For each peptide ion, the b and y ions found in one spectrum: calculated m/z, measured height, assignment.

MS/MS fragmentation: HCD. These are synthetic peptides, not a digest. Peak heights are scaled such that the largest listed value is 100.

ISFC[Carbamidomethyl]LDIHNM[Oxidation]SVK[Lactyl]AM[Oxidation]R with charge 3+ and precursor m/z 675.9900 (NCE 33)
> m=175.119 i=75 y1
> m=201.123 i=100 b2
> m=393.191 i=34 y3
> m=589.276 i=50 y9(2+)
> m=593.308 i=54 y4
> m=645.818 i=52 y10(2+)
> m=692.376 i=21 y5
> m=703.332 i=27 y11(2+)
> m=759.874 i=61 y12(2+)
> m=779.408 i=29 y6
> m=926.443 i=66 y7
> m=1040.486 i=54 y8
> m=1100.519 i=11 b9
> m=1177.545 i=39 y9

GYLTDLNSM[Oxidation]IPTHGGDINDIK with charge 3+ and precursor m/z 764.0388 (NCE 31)
> m=147.113 i=47 y1
> m=221.092 i=100 b2
> m=260.197 i=40 y2
> m=334.176 i=30 b3
> m=375.224 i=7 y3
> m=435.224 i=11 b4
> m=484.743 i=1 y9(2+)
> m=489.267 i=6 y4
> m=535.267 i=6 y10(2+)
> m=550.251 i=10 b5
> m=583.794 i=28 y11(2+)
> m=602.351 i=10 y5
> m=640.336 i=11 y12(2+)
> m=663.335 i=11 b6
> m=713.853 i=7 y13(2+)
> m=717.378 i=4 y6
> m=757.369 i=23 y14(2+)
> m=774.399 i=12 y7
> m=777.378 i=1 b7
> m=787.369 i=3 b15(2+)
> m=814.391 i=26 y15(2+)
> m=831.421 i=22 y8
> m=864.410 i=6 b8
> m=870.933 i=3 y16(2+)
> m=928.446 i=32 y17(2+)
> m=968.480 i=4 y9
> m=978.970 i=14 y18(2+)
> m=1015.960 i=11 b19(2+)
> m=1035.512 i=3 y19(2+)
> m=1166.580 i=86 y11
> m=1221.582 i=1 b11
> m=1279.664 i=12 y12
> m=1459.689 i=1 b13
> m=1627.774 i=1 y15

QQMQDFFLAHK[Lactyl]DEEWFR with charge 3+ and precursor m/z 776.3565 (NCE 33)
> m=175.119 i=59 y1
> m=257.124 i=16 b2
> m=322.187 i=15 y2
> m=388.165 i=7 b3
> m=508.267 i=22 y3
> m=609.781 i=73 y8(2+)
> m=637.309 i=20 y4
> m=645.299 i=24 y9(2+)
> m=701.841 i=16 y10(2+)
> m=766.352 i=42 y5
> m=775.375 i=30 y11(2+)
> m=848.910 i=29 y12(2+)
> m=881.379 i=69 y6
> m=906.423 i=26 y13(2+)
> m=970.452 i=14 y14(2+)
> m=1035.973 i=24 y15(2+)
> m=1081.495 i=100 y7
> m=1218.554 i=80 y8
> m=1289.591 i=75 y9
> m=1402.675 i=26 y10
> m=1549.743 i=5 y11
> m=1811.839 i=4 y13

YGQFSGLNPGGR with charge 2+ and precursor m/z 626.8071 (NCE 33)
> m=175.119 i=60 y1
> m=221.092 i=16 b2
> m=349.151 i=43 b3
> m=386.215 i=63 y4
> m=500.258 i=27 y5
> m=613.342 i=13 y6
> m=670.363 i=46 y7
> m=757.395 i=100 y8
> m=904.464 i=78 y9
> m=1089.544 i=13 y11

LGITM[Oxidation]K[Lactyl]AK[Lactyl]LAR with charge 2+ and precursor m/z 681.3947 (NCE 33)
> m=171.113 i=23 b2
> m=175.119 i=69 y1
> m=246.156 i=38 y2
> m=284.197 i=12 b3
> m=359.240 i=38 y3
> m=385.245 i=14 b4
> m=489.276 i=18 y7(2+)
> m=532.280 i=6 b5
> m=539.800 i=30 y8(2+)
> m=559.356 i=52 y4
> m=596.342 i=6 y9(2+)
> m=630.393 i=95 y5
> m=830.509 i=100 y6
> m=977.545 i=42 y7
> m=1003.549 i=11 b8
> m=1078.593 i=61 y8
> m=1248.698 i=11 y10

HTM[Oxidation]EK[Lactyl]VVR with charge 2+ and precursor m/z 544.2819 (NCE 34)
> m=175.119 i=46 y1
> m=239.114 i=93 b2
> m=573.372 i=58 y4
> m=849.450 i=55 y6
> m=950.498 i=100 y7

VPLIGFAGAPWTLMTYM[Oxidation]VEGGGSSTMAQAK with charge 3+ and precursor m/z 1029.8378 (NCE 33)
> m=147.113 i=57 y1
> m=197.128 i=38 b2
> m=218.150 i=40 y2
> m=346.208 i=30 y3
> m=417.246 i=32 y4
> m=649.334 i=33 y6
> m=826.482 i=100 b9
> m=994.462 i=72 y11
> m=1222.573 i=37 y13
> m=1369.609 i=32 y14

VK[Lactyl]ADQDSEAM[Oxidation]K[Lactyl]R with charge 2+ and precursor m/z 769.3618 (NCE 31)
> m=175.119 i=72 y1
> m=300.192 i=100 b2
> m=371.229 i=29 b3
> m=375.235 i=9 y2
> m=473.212 i=1 b8(2+)
> m=486.256 i=8 b4
> m=508.730 i=2 b9(2+)
> m=522.270 i=6 y3
> m=584.251 i=1 y9(2+)
> m=593.308 i=16 y4
> m=614.314 i=1 b5
> m=619.770 i=1 y10(2+)
> m=719.828 i=12 y11(2+)
> m=722.350 i=7 y5
> m=809.382 i=18 y6
> m=924.409 i=26 y7
> m=945.416 i=1 b8
> m=1016.453 i=2 b9
> m=1052.468 i=17 y8
> m=1163.489 i=1 b10
> m=1167.495 i=34 y9
> m=1238.532 i=73 y10
> m=1438.648 i=1 y11

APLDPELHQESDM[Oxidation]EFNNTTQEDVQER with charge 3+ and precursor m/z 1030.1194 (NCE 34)
> m=169.097 i=60 b2
> m=175.119 i=99 y1
> m=397.208 i=70 b4
> m=432.220 i=58 y3
> m=531.289 i=89 y4
> m=646.315 i=63 y5
> m=775.358 i=73 y6
> m=903.417 i=61 y7
> m=936.389 i=35 y15(2+)
> m=1004.464 i=100 y8
> m=1105.512 i=85 y9
> m=1219.555 i=52 y10
> m=1333.598 i=36 y11

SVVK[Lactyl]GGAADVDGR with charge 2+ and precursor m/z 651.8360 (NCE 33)
> m=175.119 i=7 y1
> m=187.108 i=26 b2
> m=232.140 i=21 y2
> m=286.176 i=6 b3
> m=347.167 i=3 y3
> m=446.236 i=9 y4
> m=486.292 i=3 b4
> m=509.252 i=14 y10(2+)
> m=558.786 i=5 y11(2+)
> m=561.263 i=6 y5
> m=632.300 i=9 y6
> m=703.337 i=5 y7
> m=760.358 i=20 y8
> m=817.380 i=100 y9
> m=1017.496 i=39 y10
> m=1116.564 i=15 y11

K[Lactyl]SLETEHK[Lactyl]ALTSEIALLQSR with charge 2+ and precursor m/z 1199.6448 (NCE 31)
> m=175.119 i=48 y1
> m=262.151 i=40 y2
> m=288.155 i=19 b2
> m=390.210 i=71 y3
> m=401.239 i=32 b3
> m=503.294 i=67 y4
> m=530.282 i=23 b4
> m=616.378 i=51 y5
> m=687.415 i=54 y6
> m=691.862 i=4 b11(2+)
> m=760.372 i=22 b6
> m=800.499 i=51 y7
> m=819.962 i=18 y14(2+)
> m=884.484 i=7 y15(2+)
> m=891.960 i=2 b15(2+)
> m=897.431 i=55 b7
> m=929.541 i=31 y8
> m=935.007 i=11 y16(2+)
> m=948.502 i=3 b16(2+)
> m=999.529 i=10 y17(2+)
> m=1016.573 i=31 y9
> m=1056.071 i=4 y18(2+)
> m=1097.547 i=90 b8
> m=1112.589 i=3 b19(2+)
> m=1117.621 i=78 y10
> m=1168.584 i=76 b9
> m=1230.705 i=63 y11
> m=1281.668 i=47 b10
> m=1301.742 i=100 y12
> m=1382.716 i=9 b11
> m=1501.858 i=59 y13
> m=1598.791 i=5 b13
> m=1638.917 i=26 y14
> m=1711.875 i=10 b14
> m=1767.960 i=2 y15
> m=1869.008 i=1 y16
> m=1895.996 i=11 b16
> m=1998.050 i=1 y17

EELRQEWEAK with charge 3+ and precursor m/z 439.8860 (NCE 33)
> m=147.113 i=57 y1
> m=218.150 i=100 y2
> m=259.092 i=5 b2
> m=347.193 i=18 y3
> m=393.193 i=3 b6(2+)
> m=473.741 i=27 y7(2+)
> m=530.283 i=21 y8(2+)
> m=533.272 i=32 y4
> m=594.804 i=6 y9(2+)
> m=656.336 i=3 b5
> m=662.314 i=6 y5
> m=790.373 i=5 y6
> m=971.458 i=7 b7

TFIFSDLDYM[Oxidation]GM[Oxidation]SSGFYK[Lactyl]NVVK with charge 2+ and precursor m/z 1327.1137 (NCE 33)
> m=147.113 i=16 y1
> m=246.181 i=16 y2
> m=249.123 i=100 b2
> m=345.250 i=6 y3
> m=362.207 i=32 b3
> m=459.293 i=24 y4
> m=509.276 i=8 b4
> m=659.409 i=35 y5
> m=711.335 i=7 b6
> m=822.472 i=26 y6
> m=969.540 i=5 y7
> m=1026.562 i=17 y8
> m=1113.594 i=14 y9
> m=1200.626 i=21 y10
> m=1404.683 i=19 y12
> m=1714.781 i=6 y14